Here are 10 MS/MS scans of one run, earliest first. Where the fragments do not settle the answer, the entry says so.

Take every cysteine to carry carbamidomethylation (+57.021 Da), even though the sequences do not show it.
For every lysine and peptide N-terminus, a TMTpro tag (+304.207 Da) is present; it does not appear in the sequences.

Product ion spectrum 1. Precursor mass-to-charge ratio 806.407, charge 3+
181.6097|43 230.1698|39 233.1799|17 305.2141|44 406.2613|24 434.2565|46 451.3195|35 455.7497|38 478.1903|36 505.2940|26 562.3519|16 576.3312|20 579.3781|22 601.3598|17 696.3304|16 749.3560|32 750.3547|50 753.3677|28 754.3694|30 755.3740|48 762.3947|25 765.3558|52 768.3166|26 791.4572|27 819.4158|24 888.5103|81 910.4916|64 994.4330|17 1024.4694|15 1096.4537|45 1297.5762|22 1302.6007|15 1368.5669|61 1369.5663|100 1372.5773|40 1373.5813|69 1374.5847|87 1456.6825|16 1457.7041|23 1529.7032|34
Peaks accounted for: y1 = 451.3195 | y2 = 579.3781 | y4 = 791.4572 | y5 = 888.5103 | b1 = 434.2565 | b2 = 505.2940 | b3 = 576.3312 | b5 = 762.3947 | b6 = 819.4158 | b12 = 1529.7032 | y2-NH3 = 562.3519 | a1 = 406.2613 | whole tag = 305.2141
Best match: EAAGEGPALYEDPPDQK + a sodium ion in place of a proton (+21.982 Da) (site open)
Match confidence: 0.90
Protein: DNA repair nuclease/redox regulator APEX1 (APEX1, P27695)

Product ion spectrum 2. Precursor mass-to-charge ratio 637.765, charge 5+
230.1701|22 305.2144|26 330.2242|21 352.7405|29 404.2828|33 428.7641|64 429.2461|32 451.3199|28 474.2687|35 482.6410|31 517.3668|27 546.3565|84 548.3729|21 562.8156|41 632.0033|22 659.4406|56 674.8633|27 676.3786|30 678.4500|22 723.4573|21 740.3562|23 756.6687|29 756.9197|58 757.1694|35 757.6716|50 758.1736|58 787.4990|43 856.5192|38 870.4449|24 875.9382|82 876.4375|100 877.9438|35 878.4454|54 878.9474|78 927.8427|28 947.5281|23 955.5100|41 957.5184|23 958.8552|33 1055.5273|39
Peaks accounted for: y1 = 451.3199 | y2 = 548.3729 | y3 2+ = 352.7405 | y7 2+ = 723.4573 | y7 3+ = 482.6410 | y20 3+ = 927.8427 | b1 = 404.2828 | b2 = 517.3668 | b6-H2O = 856.5192 | whole tag = 305.2144
Best match: VLAGQTLDINMAGEPKPDRPK with a sodium ion in place of a proton (+21.982 Da) (unlocalised)
Match confidence: 0.40
Runners-up: something unlisted (0.60)

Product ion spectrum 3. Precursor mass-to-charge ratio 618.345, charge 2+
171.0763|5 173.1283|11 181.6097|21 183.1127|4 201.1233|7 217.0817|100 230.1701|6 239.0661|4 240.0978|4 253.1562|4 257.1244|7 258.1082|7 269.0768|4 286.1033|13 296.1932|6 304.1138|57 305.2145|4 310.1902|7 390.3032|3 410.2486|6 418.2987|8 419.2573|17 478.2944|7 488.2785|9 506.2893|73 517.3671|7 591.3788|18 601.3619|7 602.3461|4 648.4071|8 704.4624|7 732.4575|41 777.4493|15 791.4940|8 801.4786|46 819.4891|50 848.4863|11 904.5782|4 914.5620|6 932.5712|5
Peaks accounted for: y3 = 304.1138 | b1 = 419.2573 | b2 = 506.2893 | b4 = 732.4575 | b5 = 819.4891 | b6 = 932.5712 | y2-H2O = 217.0817 | y3-H2O = 286.1033 | b2-H2O = 488.2785 | b3-H2O = 601.3619 | b3-NH3 = 602.3461 | b5-H2O = 801.4786 | b6-H2O = 914.5620 | a2 = 478.2944 | a3 = 591.3788 | a4 = 704.4624 | a5 = 791.4940 | a6 = 904.5782 | int(SL-CO) = 173.1283 | int(LS[Dehydrated]) = 183.1127 | int(SL) = 201.1233 | whole tag = 305.2145
Best match: NSLLSLS[Dehydrated]DT
Match confidence: 0.55
Runners-up: NSLLSLSDT[Dehydrated] (0.25); NSLLSLSD[Dehydrated]T (0.10)
Protein: Eukaryotic translation initiation factor 3 subunit M (EIF3M, Q7L2H7)

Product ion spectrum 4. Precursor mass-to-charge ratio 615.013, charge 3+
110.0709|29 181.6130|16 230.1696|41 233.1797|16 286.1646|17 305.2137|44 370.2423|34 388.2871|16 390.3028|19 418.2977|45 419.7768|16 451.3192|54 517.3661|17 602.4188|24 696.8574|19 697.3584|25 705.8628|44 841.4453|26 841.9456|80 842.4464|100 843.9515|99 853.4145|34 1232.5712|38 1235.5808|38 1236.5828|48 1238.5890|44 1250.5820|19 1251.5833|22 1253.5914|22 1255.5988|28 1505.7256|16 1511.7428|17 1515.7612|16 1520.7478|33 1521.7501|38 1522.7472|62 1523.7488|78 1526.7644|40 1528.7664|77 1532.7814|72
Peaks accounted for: -
Best match: none found

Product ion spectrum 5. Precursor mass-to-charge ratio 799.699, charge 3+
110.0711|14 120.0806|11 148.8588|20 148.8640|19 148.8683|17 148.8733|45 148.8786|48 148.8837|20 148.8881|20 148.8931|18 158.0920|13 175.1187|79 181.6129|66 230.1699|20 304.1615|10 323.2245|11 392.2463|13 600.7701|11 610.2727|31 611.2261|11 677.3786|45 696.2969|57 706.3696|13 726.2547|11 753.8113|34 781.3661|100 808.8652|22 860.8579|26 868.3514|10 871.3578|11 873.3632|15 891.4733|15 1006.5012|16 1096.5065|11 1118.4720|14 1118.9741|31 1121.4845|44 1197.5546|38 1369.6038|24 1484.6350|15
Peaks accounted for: y1 = 175.1187 | y2 = 304.1615 | y6 = 781.3661 | y9 = 1096.5065 | y10 = 1197.5546 | y12 2+ = 696.2969 | y13 2+ = 753.8113 | y15 2+ = 860.8579 | b1 = 392.2463 | b4 = 677.3786 | b6 = 891.4733 | b7 = 1006.5012 | y1-NH3 = 158.0920 | Imm-F = 120.0806
Best match: SLGDVDDGDTVTDFMAQER with a sodium ion in place of a proton (+21.982 Da) (unlocalised)
Match confidence: 0.90
Protein: Ribosome-releasing factor 2, mitochondrial (GFM2, Q969S9)

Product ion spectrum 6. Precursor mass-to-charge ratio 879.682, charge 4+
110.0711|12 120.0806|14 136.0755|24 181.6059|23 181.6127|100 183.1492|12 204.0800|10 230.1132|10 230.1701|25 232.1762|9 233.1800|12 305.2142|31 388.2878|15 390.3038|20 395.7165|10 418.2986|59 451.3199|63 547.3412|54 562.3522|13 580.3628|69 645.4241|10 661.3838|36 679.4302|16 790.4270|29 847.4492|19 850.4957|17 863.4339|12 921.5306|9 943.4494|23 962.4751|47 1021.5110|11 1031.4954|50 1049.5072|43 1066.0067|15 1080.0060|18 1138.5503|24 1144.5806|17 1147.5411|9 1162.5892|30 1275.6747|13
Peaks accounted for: -
Best match: no reliable match

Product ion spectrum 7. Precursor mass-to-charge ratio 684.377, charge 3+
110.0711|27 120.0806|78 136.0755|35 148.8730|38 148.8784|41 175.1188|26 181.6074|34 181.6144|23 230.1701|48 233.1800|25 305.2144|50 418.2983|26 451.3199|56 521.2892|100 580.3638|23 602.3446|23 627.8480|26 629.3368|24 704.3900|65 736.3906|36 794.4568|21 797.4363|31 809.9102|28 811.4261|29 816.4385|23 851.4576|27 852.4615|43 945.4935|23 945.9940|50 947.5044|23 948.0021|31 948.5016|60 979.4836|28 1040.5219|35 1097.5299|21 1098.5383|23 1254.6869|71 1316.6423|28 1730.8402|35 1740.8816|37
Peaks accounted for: y1 = 451.3199 | y2 = 580.3638 | y4 = 816.4385 | y8 = 1254.6869 | y8 2+ = 627.8480 | b2 = 521.2892 | b4 = 797.4363 | Imm-Y = 136.0755 | whole tag = 305.2144
Best match: TDYIPLLDVDEK with a sodium ion in place of a proton (+21.982 Da); the site is not settled
Match confidence: 0.40
Runners-up: something unlisted (0.60)

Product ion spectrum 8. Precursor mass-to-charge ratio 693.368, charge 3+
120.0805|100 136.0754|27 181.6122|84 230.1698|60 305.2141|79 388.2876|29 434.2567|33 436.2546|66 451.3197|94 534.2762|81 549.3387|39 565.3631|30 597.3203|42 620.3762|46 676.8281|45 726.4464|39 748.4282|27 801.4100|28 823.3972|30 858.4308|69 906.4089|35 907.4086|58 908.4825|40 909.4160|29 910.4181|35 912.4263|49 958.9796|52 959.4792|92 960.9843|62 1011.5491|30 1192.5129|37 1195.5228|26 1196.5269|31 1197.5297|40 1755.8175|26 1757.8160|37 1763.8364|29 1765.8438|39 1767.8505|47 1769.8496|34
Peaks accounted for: y1 = 451.3197 | y4 = 726.4464 | y7 2+ = 534.2762 | b1 = 436.2546 | b2 = 549.3387 | b3 = 620.3762 | b6 = 1011.5491 | Imm-F = 120.0805 | Imm-Y = 136.0754 | whole tag = 305.2141
Best match: MLAIYDGFDGFAK plus a sodium ion in place of a proton (+21.982 Da), site not determined
Match confidence: 0.90
Protein: ATP-dependent 6-phosphofructokinase, platelet type (PFKP, Q01813)

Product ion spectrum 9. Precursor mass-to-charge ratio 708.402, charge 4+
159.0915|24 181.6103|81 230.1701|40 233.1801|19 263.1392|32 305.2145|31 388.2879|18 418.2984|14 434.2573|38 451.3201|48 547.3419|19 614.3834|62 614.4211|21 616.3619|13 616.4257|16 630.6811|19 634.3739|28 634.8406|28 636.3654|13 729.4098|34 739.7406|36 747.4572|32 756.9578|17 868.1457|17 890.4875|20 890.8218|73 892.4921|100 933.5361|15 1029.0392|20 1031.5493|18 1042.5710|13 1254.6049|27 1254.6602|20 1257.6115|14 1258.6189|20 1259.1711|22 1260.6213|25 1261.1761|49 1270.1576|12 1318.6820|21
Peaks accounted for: y1 = 451.3201 | y2 = 614.3834 | y3 = 729.4098 | y8 = 1318.6820 | y11 2+ = 1042.5710 | b1 = 434.2573 | b2 = 547.3419 | b3 = 634.3739 | b4 = 747.4572 | b5 = 933.5361 | b7 2+ = 756.9578 | b3-H2O = 616.3619 | Imm-W = 159.0915 | whole tag = 305.2145
Best match: EISLWFKPEELVDYK, carrying a sodium ion in place of a proton (+21.982 Da) at an undetermined site
Match confidence: 0.90
Protein: Nucleoside diphosphate kinase B (NME2, P22392)

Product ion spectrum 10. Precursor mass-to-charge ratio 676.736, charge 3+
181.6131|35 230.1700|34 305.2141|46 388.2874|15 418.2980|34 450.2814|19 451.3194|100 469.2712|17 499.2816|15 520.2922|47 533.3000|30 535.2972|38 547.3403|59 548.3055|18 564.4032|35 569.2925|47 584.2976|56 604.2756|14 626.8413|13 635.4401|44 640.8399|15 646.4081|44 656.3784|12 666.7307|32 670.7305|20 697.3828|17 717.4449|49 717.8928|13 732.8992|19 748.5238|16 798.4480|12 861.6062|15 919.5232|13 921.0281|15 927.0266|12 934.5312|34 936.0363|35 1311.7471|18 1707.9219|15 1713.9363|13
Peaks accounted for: y1 = 451.3194 | y2 = 564.4032 | y3 = 635.4401 | y4 = 748.5238 | y5 = 861.6062 | y9 = 1311.7471 | y9 2+ = 656.3784 | b1 = 418.2980 | b2 = 547.3403 | b3 = 646.4081 | b4 = 717.4449 | y6-NH3 2+ = 499.2816 | prec-H2O 3+ = 670.7305 | whole tag = 305.2141
Best match: LEVAPISDIIAIK plus a calcium ion in place of two protons (+37.947 Da), site not determined
Match confidence: 0.90
Protein: Electron transfer flavoprotein subunit alpha, mitochondrial (ETFA, P13804)

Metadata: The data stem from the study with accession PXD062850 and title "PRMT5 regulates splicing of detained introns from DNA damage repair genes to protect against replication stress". The analysed material came from Homo sapiens. Sample details: material: Merkel cell carcinoma cells. Peptides were generated by digestion with trypsin. Tandem mass spectra were obtained on Orbitrap Eclipse by means of HCD fragmentation.